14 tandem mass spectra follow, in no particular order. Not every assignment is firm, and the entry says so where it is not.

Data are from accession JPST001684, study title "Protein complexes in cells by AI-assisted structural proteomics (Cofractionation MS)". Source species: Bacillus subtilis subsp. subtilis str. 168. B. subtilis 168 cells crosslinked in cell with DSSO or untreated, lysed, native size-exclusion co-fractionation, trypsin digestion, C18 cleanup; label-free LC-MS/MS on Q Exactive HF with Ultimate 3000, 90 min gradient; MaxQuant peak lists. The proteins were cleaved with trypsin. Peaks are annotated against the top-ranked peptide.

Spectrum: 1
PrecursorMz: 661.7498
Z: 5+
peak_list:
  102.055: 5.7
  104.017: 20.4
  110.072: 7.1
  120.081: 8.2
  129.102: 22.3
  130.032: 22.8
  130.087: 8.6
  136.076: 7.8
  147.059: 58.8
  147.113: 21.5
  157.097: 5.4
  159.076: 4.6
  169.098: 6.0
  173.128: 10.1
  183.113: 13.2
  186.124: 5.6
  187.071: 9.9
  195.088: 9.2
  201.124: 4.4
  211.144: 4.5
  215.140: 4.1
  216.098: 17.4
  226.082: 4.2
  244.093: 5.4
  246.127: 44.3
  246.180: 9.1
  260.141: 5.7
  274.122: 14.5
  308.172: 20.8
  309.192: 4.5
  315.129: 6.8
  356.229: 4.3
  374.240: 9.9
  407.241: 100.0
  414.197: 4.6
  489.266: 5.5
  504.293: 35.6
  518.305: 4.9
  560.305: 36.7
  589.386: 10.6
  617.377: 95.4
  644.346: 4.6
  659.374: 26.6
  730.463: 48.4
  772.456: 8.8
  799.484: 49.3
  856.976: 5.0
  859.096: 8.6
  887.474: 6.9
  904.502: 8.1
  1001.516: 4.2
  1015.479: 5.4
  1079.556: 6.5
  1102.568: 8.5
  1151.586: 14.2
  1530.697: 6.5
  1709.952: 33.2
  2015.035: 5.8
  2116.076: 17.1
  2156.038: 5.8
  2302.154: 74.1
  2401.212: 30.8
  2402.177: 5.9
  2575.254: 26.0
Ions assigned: 147.113 y1+ +K, 246.180 y2+ +V, 374.240 y3+ +Q, 489.266 y4+ +D, 560.305 y5+ +A, 659.374 y6+ +V, 772.456 y7+ +L, 887.474 y8+ +D, 1001.516 y9+ +N, 1102.568 y10+ +T, 644.346 y12++ +GK, 2015.035 y18+, 2116.076 y19+ +T, 2302.154 y21+ +GE, 1151.586 y21++, 2401.212 y22+ +V, 2575.254 y23+ +C[+71.0371], 859.096 y23+++, 195.088 b2+ +HG, 308.172 b3+ +I, 407.241 b4+ +V, 504.293 b5+ +P, 617.377 b6+ +I, 309.192 b6++, 730.463 b7+ +I, 904.502 b8+ +C[+71.0371], 129.102 y1-H2O+, 130.087 y1-NH3+, 356.229 y3-H2O+, 589.386 a6+, 157.097 int VG, 159.076 int GE-CO, 186.124 int GK, 187.071 int GE, 211.144 int PI, 215.140 int TL, 216.098 int TN, 244.093 int DQ, 246.127 int C[+71.0371]V-CO, 274.122 int C[+71.0371]V, 315.129 int ADQ, 414.197 int VADQ, 102.055 imm E, 110.072 imm H
Top candidate: HGIVPIIC[+71.0371]VGETLEEREAGKTNDLVADQVK
Assignment confidence: 90%
Alternative assignments: none found
Protein match: Triosephosphate isomerase (tpiA, P27876) | Measured neutral mass: 3303.713 Da

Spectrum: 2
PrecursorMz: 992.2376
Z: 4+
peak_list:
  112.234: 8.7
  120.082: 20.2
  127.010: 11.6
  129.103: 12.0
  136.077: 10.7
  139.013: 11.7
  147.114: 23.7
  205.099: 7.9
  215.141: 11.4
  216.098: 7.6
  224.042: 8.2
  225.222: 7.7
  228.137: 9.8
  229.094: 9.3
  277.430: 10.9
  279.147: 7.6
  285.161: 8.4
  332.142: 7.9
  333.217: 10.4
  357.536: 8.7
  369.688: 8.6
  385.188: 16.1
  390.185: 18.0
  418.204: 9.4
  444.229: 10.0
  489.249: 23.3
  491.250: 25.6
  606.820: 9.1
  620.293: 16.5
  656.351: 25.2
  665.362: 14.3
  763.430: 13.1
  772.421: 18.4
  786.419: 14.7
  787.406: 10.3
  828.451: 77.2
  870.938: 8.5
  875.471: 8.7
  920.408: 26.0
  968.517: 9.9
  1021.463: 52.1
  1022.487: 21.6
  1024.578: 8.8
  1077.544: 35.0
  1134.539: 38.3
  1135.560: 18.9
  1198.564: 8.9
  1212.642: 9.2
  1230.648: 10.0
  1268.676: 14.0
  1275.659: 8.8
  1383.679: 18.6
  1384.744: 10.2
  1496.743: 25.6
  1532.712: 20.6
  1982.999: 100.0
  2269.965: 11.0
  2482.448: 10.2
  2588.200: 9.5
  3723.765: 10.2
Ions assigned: 147.114 y1+ +K, 491.250 y4+ +TNE, 620.293 y5+ +E, 920.408 y7+ +NW, 1021.463 y8+ +T, 1134.539 y9+ +I, 1532.712 y13+, 828.451 b8+, 1230.648 b12+, 665.362 b13++ +V, 772.421 b15++ +LT, 129.103 y1-H2O+, 1212.642 b12-H2O+, 606.820 b12-H2O++, 656.351 b13-H2O++, 763.430 b15-H2O++, 120.082 imm F
Top candidate: KVTAEDALPFGTVLTLAATGSEM[+15.9949]NPDSVITNWETNEK
Assignment confidence: 90%
Alternative assignments: none found
Monoisotopic mass: 3964.9252 Da | Protein match: Probable NADH-dependent butanol dehydrogenase 2 (yugK, O05240) | Measured neutral mass: 3964.921 Da

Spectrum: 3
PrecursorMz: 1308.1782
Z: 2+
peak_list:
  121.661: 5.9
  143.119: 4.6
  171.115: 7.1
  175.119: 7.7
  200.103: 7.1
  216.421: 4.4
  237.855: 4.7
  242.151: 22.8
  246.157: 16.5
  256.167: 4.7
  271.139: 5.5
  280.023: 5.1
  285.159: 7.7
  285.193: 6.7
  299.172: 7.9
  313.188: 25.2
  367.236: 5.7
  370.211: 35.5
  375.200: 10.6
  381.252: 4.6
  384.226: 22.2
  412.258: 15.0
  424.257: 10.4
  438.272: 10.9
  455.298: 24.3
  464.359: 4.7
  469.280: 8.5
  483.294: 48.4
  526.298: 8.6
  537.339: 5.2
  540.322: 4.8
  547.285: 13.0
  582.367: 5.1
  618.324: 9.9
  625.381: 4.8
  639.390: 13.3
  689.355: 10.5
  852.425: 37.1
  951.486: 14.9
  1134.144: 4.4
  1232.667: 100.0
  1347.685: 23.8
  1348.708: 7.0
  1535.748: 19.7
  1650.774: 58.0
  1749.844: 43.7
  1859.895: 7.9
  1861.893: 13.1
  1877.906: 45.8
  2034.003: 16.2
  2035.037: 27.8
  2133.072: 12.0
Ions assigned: 175.119 y1+ +R, 246.157 y2+ +A, 375.200 y3+ +E, 547.285 y5+ +TA, 618.324 y6+ +A, 689.355 y7+ +A, 852.425 y8+ +Y, 951.486 y9+ +V, 1232.667 y12+ +PLA, 1347.685 y13+ +D, 1535.748 y15+ +GM, 1650.774 y16+ +D, 1749.844 y17+ +V, 1877.906 y18+ +Q, 2034.003 y20+ +GV, 2133.072 y21+ +V, 171.115 b2+ +AV, 242.151 b3+ +A, 313.188 b4+ +A, 370.211 b5+ +G, 483.294 b6+ +I, 582.367 b7+ +V, 639.390 b8+ +G, 1859.895 y18-H2O+, 143.119 a2+, 285.193 a4+, 455.298 a6+, 200.103 int AAG, 256.167 int VGV, 285.159 int GVQ, 299.172 int VAAG, 381.252 int PLAV, 384.226 int VGVQ
Top candidate: AVAAGIVGVQVDGMDPLAVYAATAEAR
Assignment confidence: 99%
Alternative assignments: none found
Monoisotopic mass: 2614.3425 Da | Protein match: Pyruvate dehydrogenase E1 component subunit alpha (pdhA, P21881) | Measured neutral mass: 2614.342 Da

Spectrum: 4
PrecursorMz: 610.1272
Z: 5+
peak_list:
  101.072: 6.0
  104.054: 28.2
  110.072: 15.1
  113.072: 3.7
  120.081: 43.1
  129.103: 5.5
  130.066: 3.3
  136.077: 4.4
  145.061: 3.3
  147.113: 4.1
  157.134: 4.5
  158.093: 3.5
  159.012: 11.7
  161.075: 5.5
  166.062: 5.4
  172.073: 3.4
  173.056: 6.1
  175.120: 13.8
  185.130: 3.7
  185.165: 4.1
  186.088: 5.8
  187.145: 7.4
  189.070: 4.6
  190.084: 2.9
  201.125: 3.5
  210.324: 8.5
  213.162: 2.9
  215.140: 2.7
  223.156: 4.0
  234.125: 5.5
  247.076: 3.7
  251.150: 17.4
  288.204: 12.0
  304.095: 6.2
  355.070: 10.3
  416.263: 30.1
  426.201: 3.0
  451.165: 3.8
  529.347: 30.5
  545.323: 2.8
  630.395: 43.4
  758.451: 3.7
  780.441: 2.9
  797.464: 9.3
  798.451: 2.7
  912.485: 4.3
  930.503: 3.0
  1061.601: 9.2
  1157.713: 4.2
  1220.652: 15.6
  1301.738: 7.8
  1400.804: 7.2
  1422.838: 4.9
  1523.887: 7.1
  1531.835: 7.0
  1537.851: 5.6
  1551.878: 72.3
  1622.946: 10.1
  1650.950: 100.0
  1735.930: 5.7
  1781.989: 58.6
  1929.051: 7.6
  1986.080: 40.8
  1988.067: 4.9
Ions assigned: 175.120 y1+ +R, 288.204 y2+ +I, 416.263 y3+ +Q, 529.347 y4+ +L, 630.395 y5+ +T, 758.451 y6+ +Q, 930.503 y8+ +DG, 251.150 b2+ +LH, 1157.713 b11+, 1422.838 b13+ +HQ, 1551.878 b14+ +E, 1650.950 b15+ +V, 1781.989 b16+ +M, 1929.051 b17+ +F, 1986.080 b18+ +G, 158.093 y1-NH3+, 797.464 y7-H2O+, 798.451 y7-NH3+, 912.485 y8-H2O+, 223.156 a2+, 1523.887 a14+, 1622.946 a15+, 145.061 int DG-CO, 157.134 int IA-CO, 161.075 int GM-CO, 173.056 int DG, 185.130 int IA, 186.088 int GQ, 187.145 int TL-CO, 189.070 int GM, 215.140 int TL, 247.076 int MD, 304.095 int GMD, 451.165 int FGMD, 101.072 imm Q, 104.054 imm M, 110.072 imm H, 120.081 imm F
Top candidate: LHSVRLPGLIAHQEVMFGMDGQTLQIR
Assignment confidence: 99%
Alternative assignments: none found
Monoisotopic mass: 3045.6005 Da | Protein match: 4-hydroxy-tetrahydrodipicolinate reductase (dapB, P42976) | Measured neutral mass: 3045.600 Da

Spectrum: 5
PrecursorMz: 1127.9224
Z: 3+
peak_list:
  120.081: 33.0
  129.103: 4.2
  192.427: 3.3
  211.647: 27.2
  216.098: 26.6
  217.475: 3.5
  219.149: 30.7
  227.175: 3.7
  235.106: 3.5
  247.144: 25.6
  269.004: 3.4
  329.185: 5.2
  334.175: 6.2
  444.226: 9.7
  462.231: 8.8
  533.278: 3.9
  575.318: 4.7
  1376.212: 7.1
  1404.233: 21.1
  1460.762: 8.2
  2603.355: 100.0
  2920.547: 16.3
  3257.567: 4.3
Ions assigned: 2603.355 y25+, 1404.233 y27++ +GF, 2920.547 y28+ +I, 1460.762 y28++, 247.144 b2+ +FV, 334.175 b3+ +S, 462.231 b4+ +Q, 575.318 b5+ +I, 129.103 y1-H2O+, 444.226 b4-H2O+, 219.149 a2+, 216.098 int SQ, 235.106 int AY, 120.081 imm F
Top candidate: FVSQIGFPVIVRPAYTLGGTGGGIC[+71.0371]SNETELK
Assignment confidence: 60%
Alternative assignments: something else (prob. 40%)
Measured neutral mass: 3380.745 Da

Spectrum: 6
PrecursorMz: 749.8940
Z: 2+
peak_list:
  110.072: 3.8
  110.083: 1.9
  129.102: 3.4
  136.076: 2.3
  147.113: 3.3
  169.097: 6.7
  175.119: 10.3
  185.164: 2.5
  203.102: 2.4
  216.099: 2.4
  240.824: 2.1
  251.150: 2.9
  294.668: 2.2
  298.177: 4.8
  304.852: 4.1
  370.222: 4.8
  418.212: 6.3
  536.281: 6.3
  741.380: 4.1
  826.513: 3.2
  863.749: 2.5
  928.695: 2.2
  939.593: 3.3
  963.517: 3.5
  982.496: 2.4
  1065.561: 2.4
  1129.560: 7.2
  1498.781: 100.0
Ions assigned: 175.119 y1+ +R, 536.281 y4+ +TPY, 982.496 y8+, 1129.560 y9+ +F, 370.222 b3+ +VNR, 963.517 b8+, 418.212 y3-NH3+, 741.380 parent-NH3++, 1498.781 parent+, 136.076 imm Y
Top candidate: VNRFGFIETPYR
Assignment confidence: 90%
Alternative assignments: none found
Monoisotopic mass: 1497.7728 Da | Protein match: DNA-directed RNA polymerase subunit beta (rpoB, P37870) | Measured neutral mass: 1497.773 Da

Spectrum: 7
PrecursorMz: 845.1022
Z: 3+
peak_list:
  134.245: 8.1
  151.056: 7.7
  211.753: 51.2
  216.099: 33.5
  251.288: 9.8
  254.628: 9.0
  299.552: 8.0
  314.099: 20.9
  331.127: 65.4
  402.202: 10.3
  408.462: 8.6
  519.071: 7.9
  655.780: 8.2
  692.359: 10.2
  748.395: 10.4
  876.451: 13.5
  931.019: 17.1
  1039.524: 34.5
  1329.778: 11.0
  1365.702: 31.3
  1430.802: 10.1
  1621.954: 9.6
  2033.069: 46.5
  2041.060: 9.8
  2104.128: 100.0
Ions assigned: 931.019 y18++, 2033.069 y20+ +GD, 2104.128 y21+ +A, 216.099 b2+ +TN, 331.127 b3+ +D, 314.099 b3-NH3+
Top candidate: TNDVAGDGTTTATVLAQAMIREGLK
Assignment confidence: 60%
Alternative assignments: something else (prob. 40%)
Measured neutral mass: 2532.285 Da

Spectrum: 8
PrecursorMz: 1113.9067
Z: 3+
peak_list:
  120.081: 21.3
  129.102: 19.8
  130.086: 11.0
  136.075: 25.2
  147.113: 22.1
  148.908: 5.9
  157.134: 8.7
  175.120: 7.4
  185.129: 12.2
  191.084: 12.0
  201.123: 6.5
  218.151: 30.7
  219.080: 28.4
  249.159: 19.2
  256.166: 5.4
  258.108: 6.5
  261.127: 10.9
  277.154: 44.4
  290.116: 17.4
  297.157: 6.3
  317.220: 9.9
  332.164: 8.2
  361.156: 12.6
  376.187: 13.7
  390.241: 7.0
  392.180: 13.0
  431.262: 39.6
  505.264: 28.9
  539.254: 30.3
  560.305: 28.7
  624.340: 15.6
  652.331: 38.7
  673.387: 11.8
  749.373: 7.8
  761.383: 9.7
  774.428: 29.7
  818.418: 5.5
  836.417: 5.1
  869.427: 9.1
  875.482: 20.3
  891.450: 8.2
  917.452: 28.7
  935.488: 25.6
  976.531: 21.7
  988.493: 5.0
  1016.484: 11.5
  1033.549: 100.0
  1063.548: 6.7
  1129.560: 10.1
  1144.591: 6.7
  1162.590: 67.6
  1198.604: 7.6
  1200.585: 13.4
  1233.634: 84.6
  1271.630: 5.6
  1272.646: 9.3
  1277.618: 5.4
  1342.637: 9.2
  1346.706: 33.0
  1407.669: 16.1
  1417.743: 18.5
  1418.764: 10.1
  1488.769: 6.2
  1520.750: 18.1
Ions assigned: 147.113 y1+ +K, 218.151 y2+ +A, 317.220 y3+ +V, 431.262 y4+ +N, 560.305 y5+ +E, 673.387 y6+ +L, 774.428 y7+ +T, 875.482 y8+ +T, 976.531 y9+ +T, 1033.549 y10+ +G, 1162.590 y11+ +E, 1233.634 y12+ +A, 1346.706 y13+ +L, 1417.743 y14+ +A, 1488.769 y15+ +A, 277.154 b2+ +IY, 390.241 b3+ +L, 505.264 b4+ +D, 652.331 b5+ +F, 749.373 b6+ +P, 836.417 b7+ +S, 935.488 b8+ +V, 1063.548 b10+ +GA, 1407.669 b13+ +TEN, 1520.750 b14+ +L, 129.102 y1-H2O+, 130.086 y1-NH3+, 201.123 y2-NH3+, 1144.591 y11-H2O+, 818.418 b7-H2O+, 249.159 a2+, 624.340 a5+, 157.134 int AL-CO, 185.129 int AL, 191.084 int M[+15.9949]A-CO, 219.080 int M[+15.9949]A, 256.166 int AAL, 258.108 int AEG, 261.127 int IM[+15.9949], 290.116 int M[+15.9949]AA, 332.164 int IM[+15.9949]A, 376.187 int LDF, 392.180 int YLD, 120.081 imm F, 136.075 imm Y
Top candidate: IYLDFPSVGATENLIM[+15.9949]AAALAEGTTTLENVAK
Assignment confidence: 99%
Alternative assignments: none found
Monoisotopic mass: 3338.6956 Da | Protein match: UDP-N-acetylglucosamine 1-carboxyvinyltransferase 1 (murAA, P70965) | Measured neutral mass: 3338.698 Da

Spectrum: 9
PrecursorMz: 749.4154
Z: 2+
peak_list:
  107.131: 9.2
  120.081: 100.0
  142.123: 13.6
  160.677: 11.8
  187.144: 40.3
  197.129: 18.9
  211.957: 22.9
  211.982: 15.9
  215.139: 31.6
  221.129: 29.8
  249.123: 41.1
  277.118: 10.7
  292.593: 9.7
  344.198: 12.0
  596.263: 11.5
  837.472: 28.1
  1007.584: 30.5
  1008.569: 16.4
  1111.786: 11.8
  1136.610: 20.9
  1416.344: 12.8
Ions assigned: 837.472 y7+, 1007.584 y9+ +GL, 1136.610 y10+ +E, 215.139 b2+ +IT, 197.129 b2-H2O+, 344.198 b3-H2O+, 187.144 a2+, 221.129 int TF-CO, 249.123 int TF, 277.118 int FE, 120.081 imm F
Top candidate: ITFEGLSFIETLK
Assignment confidence: 90%
Alternative assignments: none found
Monoisotopic mass: 1496.8126 Da | Protein match: Putative sigma L-dependent transcriptional regulator YplP (yplP, P54156) | Measured neutral mass: 1496.816 Da

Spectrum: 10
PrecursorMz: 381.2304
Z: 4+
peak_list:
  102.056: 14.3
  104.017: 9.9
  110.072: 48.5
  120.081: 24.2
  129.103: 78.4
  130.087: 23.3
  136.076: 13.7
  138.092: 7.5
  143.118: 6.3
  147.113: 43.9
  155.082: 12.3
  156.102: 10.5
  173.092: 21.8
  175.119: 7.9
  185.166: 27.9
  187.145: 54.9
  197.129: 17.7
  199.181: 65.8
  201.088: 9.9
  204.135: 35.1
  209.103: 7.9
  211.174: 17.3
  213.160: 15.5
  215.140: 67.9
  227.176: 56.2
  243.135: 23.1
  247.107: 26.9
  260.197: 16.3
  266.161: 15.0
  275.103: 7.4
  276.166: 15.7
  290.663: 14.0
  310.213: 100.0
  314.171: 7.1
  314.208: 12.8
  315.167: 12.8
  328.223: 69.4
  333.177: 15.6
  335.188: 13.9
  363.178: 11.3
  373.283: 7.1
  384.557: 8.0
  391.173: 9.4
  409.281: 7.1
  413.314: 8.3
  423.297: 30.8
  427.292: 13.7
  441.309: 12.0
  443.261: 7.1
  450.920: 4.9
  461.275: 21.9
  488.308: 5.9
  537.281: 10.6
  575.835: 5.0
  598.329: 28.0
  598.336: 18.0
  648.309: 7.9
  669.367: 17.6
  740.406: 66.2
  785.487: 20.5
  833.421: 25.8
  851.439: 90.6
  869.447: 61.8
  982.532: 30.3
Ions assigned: 147.113 y1+ +K, 204.135 y2+ +G, 333.177 y3+ +E, 461.275 y4+ +K, 598.329 y5+ +H, 669.367 y6+ +A, 335.188 y6++, 740.406 y7+ +A, 869.447 y8+ +E, 982.532 y9+ +I, 227.176 b2+ +LI, 328.223 b3+ +T, 441.309 b4+ +L, 129.103 y1-H2O+, 130.087 y1-NH3+, 315.167 y3-H2O+, 443.261 y4-H2O+, 290.663 y5-H2O++, 851.439 y8-H2O+, 310.213 b3-H2O+, 423.297 b4-H2O+, 199.181 a2+, 413.314 a4+, 173.092 int EA-CO, 185.166 int LV-CO, 187.145 int IT-CO, 197.129 int IT-H2O, 201.088 int EA, 209.103 int AH, 213.160 int LV, 215.140 int IT, 243.135 int IE, 266.161 int HK, 314.171 int IEA, 314.208 int TLV, 427.292 int ITLV, 102.056 imm E, 110.072 imm H
Top candidate: LITLVIEAAHKEGK
Assignment confidence: 99%
Alternative assignments: none found
Monoisotopic mass: 1520.8926 Da | Protein match: Phosphoenolpyruvate-protein phosphotransferase (ptsI, P08838) | Measured neutral mass: 1520.892 Da

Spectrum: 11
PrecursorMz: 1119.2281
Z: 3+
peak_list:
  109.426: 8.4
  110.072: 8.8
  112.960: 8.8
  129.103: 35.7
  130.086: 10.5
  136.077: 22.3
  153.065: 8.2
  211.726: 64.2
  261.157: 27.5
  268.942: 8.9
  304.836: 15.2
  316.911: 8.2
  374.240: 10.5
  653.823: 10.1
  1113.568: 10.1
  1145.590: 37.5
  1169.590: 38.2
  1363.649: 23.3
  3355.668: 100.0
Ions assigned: 261.157 y2+ +NK, 374.240 y3+ +L, 1169.590 y10+, 653.823 y11++ +H, 1145.590 b9+, 129.103 y1-H2O+, 130.086 y1-NH3+, 1113.568 parent-NH3+++, 3355.668 parent+, 110.072 imm H, 136.077 imm Y
Top candidate: YNQLLRIEDQLAETAQYHGINSFYNLNK
Assignment confidence: 60%
Alternative assignments: something else (prob. 40%)
Measured neutral mass: 3354.662 Da

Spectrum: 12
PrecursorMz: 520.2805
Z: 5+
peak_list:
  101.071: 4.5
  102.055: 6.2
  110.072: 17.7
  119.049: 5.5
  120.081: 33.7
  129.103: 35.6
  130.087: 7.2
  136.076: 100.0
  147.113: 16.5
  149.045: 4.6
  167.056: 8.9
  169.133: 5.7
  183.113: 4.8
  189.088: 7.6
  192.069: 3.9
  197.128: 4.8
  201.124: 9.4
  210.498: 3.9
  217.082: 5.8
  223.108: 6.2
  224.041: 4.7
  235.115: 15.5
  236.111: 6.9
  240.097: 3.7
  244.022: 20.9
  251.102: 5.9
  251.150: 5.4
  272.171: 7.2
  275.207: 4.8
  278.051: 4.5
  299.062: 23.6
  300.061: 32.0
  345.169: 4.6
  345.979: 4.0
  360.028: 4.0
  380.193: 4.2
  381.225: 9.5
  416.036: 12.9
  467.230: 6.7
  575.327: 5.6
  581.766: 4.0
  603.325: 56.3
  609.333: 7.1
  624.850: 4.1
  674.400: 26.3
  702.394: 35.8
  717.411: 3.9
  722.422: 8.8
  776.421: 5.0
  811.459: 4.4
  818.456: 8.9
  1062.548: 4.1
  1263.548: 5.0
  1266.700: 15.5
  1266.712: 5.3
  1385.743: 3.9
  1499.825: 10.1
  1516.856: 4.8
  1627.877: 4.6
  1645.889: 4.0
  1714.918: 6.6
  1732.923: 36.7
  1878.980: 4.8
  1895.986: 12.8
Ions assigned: 147.113 y1+ +K, 275.207 y2+ +K, 717.411 y6+, 818.456 y7+ +T, 1266.700 y11+, 1516.856 y13+ +LH, 1645.889 y14+ +E, 1732.923 y15+ +S, 1895.986 y16+ +Y, 603.325 b5+, 702.394 b6+ +V, 129.103 y1-H2O+, 130.087 y1-NH3+, 624.850 y11-H2O++, 1385.743 y12-H2O+, 1499.825 y13-NH3+, 1627.877 y14-H2O+, 1714.918 y15-H2O+, 1878.980 y16-NH3+, 381.225 b3-H2O+, 575.327 a5+, 674.400 a6+, 189.088 int SE-CO, 217.082 int SE, 223.108 int YS-CO, 251.102 int YS, 251.150 int LH, 380.193 int ELH, 467.230 int FGVY, 102.055 imm E, 110.072 imm H, 120.081 imm F, 136.076 imm Y
Top candidate: IREFGVYSELHPHTLTAEEIKK
Assignment confidence: 90%
Alternative assignments: none found
Monoisotopic mass: 2596.3649 Da | Protein match: GMP synthase [glutamine-hydrolyzing] (guaA, P29727) | Measured neutral mass: 2596.366 Da

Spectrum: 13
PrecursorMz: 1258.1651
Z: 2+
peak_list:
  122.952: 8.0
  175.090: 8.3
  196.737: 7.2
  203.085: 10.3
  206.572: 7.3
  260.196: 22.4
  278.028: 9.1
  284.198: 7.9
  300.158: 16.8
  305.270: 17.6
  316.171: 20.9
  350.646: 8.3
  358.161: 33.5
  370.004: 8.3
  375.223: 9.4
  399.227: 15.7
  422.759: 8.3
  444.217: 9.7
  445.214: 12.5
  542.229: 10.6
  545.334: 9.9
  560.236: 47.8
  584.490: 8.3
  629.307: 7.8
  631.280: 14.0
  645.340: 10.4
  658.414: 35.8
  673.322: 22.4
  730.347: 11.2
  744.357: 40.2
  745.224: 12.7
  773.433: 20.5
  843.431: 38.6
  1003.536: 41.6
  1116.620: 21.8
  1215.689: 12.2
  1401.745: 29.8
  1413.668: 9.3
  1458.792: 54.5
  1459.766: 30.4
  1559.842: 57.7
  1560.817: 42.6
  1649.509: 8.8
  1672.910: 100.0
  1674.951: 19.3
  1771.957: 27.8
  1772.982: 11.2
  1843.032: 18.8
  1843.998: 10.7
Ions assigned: 260.196 y2+ +LK, 375.223 y3+ +D, 545.334 y5+ +GL, 658.414 y6+ +L, 773.433 y7+ +D, 1003.536 y9+ +TE, 1116.620 y10+ +I, 1215.689 y11+ +V, 1401.745 y13+ +GE, 1458.792 y14+ +G, 1559.842 y15+ +T, 1672.910 y16+ +L, 1771.957 y17+ +V, 1843.032 y18+ +A, 203.085 b2+ +AM, 316.171 b3+ +L, 445.214 b4+ +E, 560.236 b5+ +D, 673.322 b6+ +I, 744.357 b7+ +A, 843.431 b8+ +V, 542.229 b5-H2O+, 175.090 a2+, 284.198 int IAV, 300.158 int DIA, 358.161 int LED, 399.227 int DIAV
Top candidate: AMLEDIAVLTGGEVITEDLGLDLK
Assignment confidence: 99%
Alternative assignments: none found
Monoisotopic mass: 2514.3139 Da | Protein match: Chaperonin GroEL (groEL, P28598) | Measured neutral mass: 2514.316 Da

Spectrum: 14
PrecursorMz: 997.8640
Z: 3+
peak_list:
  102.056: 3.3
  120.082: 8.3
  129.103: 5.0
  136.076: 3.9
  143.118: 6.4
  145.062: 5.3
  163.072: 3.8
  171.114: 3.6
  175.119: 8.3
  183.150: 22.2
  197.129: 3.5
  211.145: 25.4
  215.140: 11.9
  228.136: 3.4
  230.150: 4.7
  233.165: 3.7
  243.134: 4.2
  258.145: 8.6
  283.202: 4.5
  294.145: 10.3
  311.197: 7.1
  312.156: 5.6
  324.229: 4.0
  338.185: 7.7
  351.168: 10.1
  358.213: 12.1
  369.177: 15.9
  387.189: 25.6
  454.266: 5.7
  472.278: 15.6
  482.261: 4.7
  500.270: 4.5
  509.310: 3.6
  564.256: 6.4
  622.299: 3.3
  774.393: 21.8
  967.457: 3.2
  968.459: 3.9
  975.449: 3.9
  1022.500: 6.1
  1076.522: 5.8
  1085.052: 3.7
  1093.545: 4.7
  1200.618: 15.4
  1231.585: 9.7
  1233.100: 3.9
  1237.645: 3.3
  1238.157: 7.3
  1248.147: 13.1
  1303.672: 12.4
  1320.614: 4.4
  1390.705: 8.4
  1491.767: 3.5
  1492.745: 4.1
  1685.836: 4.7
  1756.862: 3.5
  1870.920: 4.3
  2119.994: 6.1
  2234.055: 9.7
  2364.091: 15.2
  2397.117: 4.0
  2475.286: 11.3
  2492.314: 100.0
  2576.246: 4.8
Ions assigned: 175.119 y1+ +R, 564.256 y5+, 774.393 y7+ +PI, 1022.500 y9+ +TF, 1093.545 y10+ +A, 1303.672 y12+ +PI, 1390.705 y13+ +S, 1491.767 y14+ +T, 1685.836 y16+ +GH, 1756.862 y17+ +A, 1870.920 y18+ +N, 1085.052 y21++ +ANI, 2492.314 y24+ +PII, 243.134 b2+ +EL, 387.189 b4+ +SG, 500.270 b5+ +I, 1076.522 y10-NH3+, 2475.286 y24-NH3+, 1237.645 y24-H2O++, 1238.157 y24-NH3++, 312.156 b3-H2O+, 369.177 b4-H2O+, 482.261 b5-H2O+, 102.056 a1+, 215.140 a2+, 472.278 a5+, 143.118 int GI-CO, 145.062 int SG, 171.114 int GI, 183.150 int IP-CO, 211.145 int IP, 228.136 int NI, 258.145 int LSG, 324.229 int IPI, 358.213 int FPI, 509.310 int PIIAN, 120.082 imm F
Top candidate: ELSGIPIIANINAGHTSPIATFPIGGTC[+71.0371]R
Assignment confidence: 90%
Alternative assignments: none found
Protein match: Putative carboxypeptidase YocD (yocD, O35046) | Measured neutral mass: 2990.570 Da